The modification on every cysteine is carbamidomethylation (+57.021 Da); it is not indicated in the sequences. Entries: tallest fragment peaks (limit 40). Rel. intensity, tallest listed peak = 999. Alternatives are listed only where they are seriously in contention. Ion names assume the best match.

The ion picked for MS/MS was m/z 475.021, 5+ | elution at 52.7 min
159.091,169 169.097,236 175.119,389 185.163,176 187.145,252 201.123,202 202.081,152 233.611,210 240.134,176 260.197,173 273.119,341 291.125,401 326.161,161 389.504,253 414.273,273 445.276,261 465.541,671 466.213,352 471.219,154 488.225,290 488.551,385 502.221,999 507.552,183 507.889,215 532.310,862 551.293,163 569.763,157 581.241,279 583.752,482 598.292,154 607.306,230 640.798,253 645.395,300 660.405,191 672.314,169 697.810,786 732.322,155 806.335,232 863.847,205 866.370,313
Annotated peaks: 260.197 [y2 +LK], 445.276 [y4 +NA], 532.310 [y5 +S], 645.395 [y6 +L], 466.213 [b4], 233.611 [b4++], 581.241 [b5 +D], 291.125 [b5++], 866.370 [b8 +LGD], 502.221 [b9++ +H], 583.752 [b10++ +Y], 389.504 [b10+++], 697.810 [b12++ +LD], 465.541 [b12+++], 806.335 [b14++ +CG], 863.847 [b15++ +D], 201.123 [internal-LS], 202.081 [internal-SN], 273.119 [internal-SNA]
Ranking: {"RGHDDLGDHYLDCGDLSNALK": 0.99}
PTMs: only the fixed ones | Calculated mass: 2370.0659 Da | Share of listed intensity explained: 62% | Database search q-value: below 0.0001 | Protein: COP9 signalosome complex subunit 1 (Gps1, Q99LD4) | Protein positions: 143-163 | Organism: Mus musculus | Measured neutral mass: 2370.069 Da | Order not shown by the fragments: R1-D4, L6-D8, L11-D12, C13-G14, N18-A19, L20-K21

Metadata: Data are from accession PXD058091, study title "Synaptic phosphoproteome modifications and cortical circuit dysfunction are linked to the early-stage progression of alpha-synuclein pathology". The analysed material came from Mus musculus. Sample conditions: strain: C57; material: sensorimotor cortex homogenate; treatment: alpha-synuclein preformed fibrils; time: 3 months post-injection; extract: phosphopeptide enrichment (PolyMAC). Protease for the digest: trypsin. Measured on Orbitrap Fusion Lumos (HCD).